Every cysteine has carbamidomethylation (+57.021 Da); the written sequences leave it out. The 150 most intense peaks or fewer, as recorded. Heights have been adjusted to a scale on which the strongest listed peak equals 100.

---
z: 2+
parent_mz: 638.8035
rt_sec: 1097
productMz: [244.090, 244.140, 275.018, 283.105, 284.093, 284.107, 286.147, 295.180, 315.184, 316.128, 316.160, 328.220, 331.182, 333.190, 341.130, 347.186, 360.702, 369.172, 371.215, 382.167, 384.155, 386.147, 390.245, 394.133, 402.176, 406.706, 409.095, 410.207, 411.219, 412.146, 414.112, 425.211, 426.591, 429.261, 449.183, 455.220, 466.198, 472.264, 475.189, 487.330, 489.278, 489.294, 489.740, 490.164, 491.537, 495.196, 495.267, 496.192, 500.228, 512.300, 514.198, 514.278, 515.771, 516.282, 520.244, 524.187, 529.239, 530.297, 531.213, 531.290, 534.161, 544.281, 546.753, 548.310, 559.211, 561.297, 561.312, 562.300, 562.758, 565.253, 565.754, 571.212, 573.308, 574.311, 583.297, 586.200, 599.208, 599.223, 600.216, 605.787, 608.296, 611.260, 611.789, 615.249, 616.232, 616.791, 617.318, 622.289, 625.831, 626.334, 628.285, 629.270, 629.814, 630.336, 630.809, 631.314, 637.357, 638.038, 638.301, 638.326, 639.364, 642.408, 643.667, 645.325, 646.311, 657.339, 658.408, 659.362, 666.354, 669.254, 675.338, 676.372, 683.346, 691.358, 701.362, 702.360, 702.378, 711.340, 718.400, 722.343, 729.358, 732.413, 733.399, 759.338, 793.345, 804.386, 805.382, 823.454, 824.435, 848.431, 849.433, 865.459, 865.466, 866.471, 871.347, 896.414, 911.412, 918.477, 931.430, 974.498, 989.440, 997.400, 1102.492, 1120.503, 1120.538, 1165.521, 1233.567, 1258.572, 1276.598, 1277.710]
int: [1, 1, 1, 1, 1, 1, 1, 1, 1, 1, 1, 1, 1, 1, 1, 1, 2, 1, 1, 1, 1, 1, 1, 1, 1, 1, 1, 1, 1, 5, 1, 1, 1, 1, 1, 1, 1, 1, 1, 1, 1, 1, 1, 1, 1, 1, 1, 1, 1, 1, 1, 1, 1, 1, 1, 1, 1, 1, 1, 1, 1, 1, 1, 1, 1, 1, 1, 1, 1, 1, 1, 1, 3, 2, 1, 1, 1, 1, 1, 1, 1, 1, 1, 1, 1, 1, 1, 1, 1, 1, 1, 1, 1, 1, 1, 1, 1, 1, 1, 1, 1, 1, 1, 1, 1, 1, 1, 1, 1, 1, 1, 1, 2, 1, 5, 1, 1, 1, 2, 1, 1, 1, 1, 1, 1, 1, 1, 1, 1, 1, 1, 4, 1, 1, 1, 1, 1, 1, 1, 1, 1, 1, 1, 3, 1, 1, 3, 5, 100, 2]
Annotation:
mz,ion
283.105,b3
371.215,y3-NH3
394.133,b4-H2O
412.146,b4
472.264,y4-NH3
489.294,y4
559.211,b5
573.308,y5-NH3
583.297,y11^2
599.208,b6-NH3
616.232,b6
669.254,b7-H2O
701.362,y7-NH3
702.360,y7-NH3 M+1
718.400,y7
848.431,y8-NH3
849.433,y8-NH3 M+1
865.459,y8
871.347,b9-H2O
1102.492,b11
1276.598,precursor
Match: [-17.0265]-QGNEFGATTGRR (good)
Theoretical neutral mass: 1275.5956 Da | Precursor error: -2.5 ppm | Share of listed intensity explained: 57% | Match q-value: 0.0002 | Species: Escherichia coli | Order not fixed by the main ion series: G2-N3, A7-T8, T9-R11

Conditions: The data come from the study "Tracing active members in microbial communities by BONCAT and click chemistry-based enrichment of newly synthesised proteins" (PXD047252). The study covers Saccharomyces cerevisiae and Escherichia coli str. K-12 substr. W3110. The sample: extract: newly synthesised protein eluate (amino acid-blocked streptavidin beads). The digest was prepared with trypsin. Mass spectrometer: Bruker Daltonics timsTOF series.